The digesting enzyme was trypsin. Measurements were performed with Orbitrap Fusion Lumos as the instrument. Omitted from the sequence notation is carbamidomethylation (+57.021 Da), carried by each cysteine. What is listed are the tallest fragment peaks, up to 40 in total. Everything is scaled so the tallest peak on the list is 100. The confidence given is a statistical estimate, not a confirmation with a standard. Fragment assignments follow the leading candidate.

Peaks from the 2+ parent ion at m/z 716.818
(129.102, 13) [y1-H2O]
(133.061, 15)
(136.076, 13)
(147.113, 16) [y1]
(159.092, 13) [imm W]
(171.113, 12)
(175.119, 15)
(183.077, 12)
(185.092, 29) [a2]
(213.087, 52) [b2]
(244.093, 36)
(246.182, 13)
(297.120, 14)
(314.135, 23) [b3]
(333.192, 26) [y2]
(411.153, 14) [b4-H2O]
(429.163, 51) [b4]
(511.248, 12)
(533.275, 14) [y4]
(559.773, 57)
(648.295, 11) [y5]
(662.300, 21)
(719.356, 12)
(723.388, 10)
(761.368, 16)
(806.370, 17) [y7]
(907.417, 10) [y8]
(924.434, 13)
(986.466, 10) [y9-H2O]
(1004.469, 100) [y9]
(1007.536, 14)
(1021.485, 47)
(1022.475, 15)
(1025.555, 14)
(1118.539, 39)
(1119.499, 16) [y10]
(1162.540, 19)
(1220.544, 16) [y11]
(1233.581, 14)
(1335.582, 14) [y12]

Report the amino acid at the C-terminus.
Lysine, K.

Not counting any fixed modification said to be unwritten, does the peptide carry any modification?
No, there is none to report.

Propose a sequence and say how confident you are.
PDTDPTSADAEWK
Confidence: 99%

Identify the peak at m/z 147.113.
The ion y1 accounts for m/z 147.113: the last residue (K), charge 1+.

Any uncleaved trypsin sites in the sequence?
Zero.

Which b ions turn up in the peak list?
b2, b3 and b4.